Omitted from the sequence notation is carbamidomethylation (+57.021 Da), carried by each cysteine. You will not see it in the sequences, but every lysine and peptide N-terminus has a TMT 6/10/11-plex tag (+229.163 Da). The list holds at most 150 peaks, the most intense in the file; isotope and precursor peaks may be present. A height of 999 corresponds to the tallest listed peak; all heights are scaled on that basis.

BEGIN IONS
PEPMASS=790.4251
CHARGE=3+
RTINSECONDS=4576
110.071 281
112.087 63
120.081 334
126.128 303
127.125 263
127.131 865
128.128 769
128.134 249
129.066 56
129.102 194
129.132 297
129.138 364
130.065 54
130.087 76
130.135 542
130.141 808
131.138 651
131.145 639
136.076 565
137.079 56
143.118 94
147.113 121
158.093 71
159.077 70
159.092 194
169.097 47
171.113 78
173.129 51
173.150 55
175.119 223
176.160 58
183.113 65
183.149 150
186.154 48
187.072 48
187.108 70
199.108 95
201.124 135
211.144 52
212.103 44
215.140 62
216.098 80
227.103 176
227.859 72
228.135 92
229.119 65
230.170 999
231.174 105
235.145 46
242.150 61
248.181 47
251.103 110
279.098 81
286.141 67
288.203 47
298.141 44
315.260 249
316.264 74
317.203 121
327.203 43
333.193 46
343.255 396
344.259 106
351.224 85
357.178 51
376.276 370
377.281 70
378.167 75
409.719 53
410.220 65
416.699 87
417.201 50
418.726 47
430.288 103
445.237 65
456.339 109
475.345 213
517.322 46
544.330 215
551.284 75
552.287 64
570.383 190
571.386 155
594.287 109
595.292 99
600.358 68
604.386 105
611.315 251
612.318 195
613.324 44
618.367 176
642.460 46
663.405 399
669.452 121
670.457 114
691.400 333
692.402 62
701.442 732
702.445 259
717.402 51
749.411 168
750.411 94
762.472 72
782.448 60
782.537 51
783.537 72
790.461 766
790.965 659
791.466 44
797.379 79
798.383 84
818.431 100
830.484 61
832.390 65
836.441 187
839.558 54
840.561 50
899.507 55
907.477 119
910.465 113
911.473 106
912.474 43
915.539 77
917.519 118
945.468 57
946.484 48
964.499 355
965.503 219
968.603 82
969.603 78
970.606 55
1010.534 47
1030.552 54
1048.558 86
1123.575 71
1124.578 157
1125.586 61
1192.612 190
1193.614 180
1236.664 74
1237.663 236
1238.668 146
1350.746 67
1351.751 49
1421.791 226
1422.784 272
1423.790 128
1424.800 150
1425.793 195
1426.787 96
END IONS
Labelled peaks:
126.128: reporter ion
127.125: reporter ion
127.131: reporter ion
128.128: reporter ion
128.134: reporter ion
129.132: reporter ion
129.138: reporter ion
130.135: reporter ion
130.141: reporter ion
131.138: reporter ion
131.145: reporter ion
136.076: imm(Y)
137.079: imm(Y) 13C
216.098: int. SAG
230.170: cleaved tag
231.174: cleaved tag 13C
242.150: int. AGI
286.141: int. GID
317.203: b1+
351.224: y4++
357.178: int. AGID
376.276: y1+
377.281: y1+ 13C
378.167: int. DYV
430.288: b2+
475.345: y2+
517.322: b3+
600.358: b4-H2O+
604.386: y3+
618.367: b4+
701.442: y4+
702.445: y4+ 13C
749.411: b5+
750.411: b5+ 13C
818.431: b6-H2O+
836.441: b6+
907.477: b7+
915.539: y6+
946.484: b8-H2O+
964.499: b8+
965.503: b8+ 13C
1192.612: b10+
1193.614: b10+ 13C
Matches:
1. SISTMSAGIDYVDVPEVK [confident]
Modified residues: only the fixed ones | Theoretical neutral mass: 2368.2602 Da | Precursor mass error: -2.8 ppm | Share of listed intensity explained: 49% | Cleavages seen: 14 of 17 | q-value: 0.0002 | Measured neutral mass: 2368.253 Da | Order not fixed by the main ion series: I9-D10, Y11-V12, D13-V14

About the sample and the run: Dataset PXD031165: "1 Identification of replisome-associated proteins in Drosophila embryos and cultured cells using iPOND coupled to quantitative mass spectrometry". The sample was prepared from Drosophila melanogaster. Recorded for this sample: extract: iPOND streptavidin pull-down of EdU-labelled nascent chromatin; multiplexed conditions: EdU pulse and thymidine chase replicates. Digestion was done with trypsin. Fragmentation method: HCD.